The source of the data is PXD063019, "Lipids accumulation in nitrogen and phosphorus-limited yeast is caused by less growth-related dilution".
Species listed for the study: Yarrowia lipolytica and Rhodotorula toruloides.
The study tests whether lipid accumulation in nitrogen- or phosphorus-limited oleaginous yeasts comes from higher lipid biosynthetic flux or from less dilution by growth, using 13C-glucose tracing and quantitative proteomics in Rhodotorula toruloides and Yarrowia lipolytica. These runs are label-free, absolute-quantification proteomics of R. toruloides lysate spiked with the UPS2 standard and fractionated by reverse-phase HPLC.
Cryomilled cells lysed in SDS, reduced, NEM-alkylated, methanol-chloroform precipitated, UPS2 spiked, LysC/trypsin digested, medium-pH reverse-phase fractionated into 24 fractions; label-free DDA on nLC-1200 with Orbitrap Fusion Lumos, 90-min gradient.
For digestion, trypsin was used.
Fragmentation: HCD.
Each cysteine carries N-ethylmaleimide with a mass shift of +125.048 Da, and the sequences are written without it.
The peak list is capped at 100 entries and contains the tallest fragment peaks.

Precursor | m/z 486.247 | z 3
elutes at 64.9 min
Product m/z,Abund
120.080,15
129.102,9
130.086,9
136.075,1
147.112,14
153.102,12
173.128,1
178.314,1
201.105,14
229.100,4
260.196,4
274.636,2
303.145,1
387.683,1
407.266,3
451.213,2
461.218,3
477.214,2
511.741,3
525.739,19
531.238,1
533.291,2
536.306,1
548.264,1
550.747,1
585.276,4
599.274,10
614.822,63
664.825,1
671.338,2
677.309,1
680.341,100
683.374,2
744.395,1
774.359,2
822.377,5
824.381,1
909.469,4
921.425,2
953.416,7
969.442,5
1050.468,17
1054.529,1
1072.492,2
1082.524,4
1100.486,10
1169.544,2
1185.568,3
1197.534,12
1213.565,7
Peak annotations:
- 680.341: y10 2+
- 614.822: y9 2+
- 525.739: b8 2+
- 1050.468: b8
- 120.080: imm(F)
- 147.112: y1
- 201.105: a2
- 1197.534: b9
- 599.274: b9 2+
- 130.086: y1-NH3
- 129.102: y1-H2O
- 229.100: b2
- 260.196: y2
- 909.469: y7
- 407.266: y3
- 461.218: b7 2+
- 533.291: y8 2+
- 1169.544: a9
- 683.374: y5
- 921.425: b7
- 774.359: b6
- 274.636: b4 2+
- 451.213: internal MYR
- 671.338: y10-H2O 2+
- 548.264: b4
- 387.683: b6 2+
- 536.306: y4
- 136.075: imm(Y)
- 531.238: b4-NH3
Candidates:
1) PMYRPEFEFLK (confidence 99%)
Formula: C70H101N15O17S
Theoretical neutral mass: 1455.7221 Da
Measured neutral mass: 1455.719 Da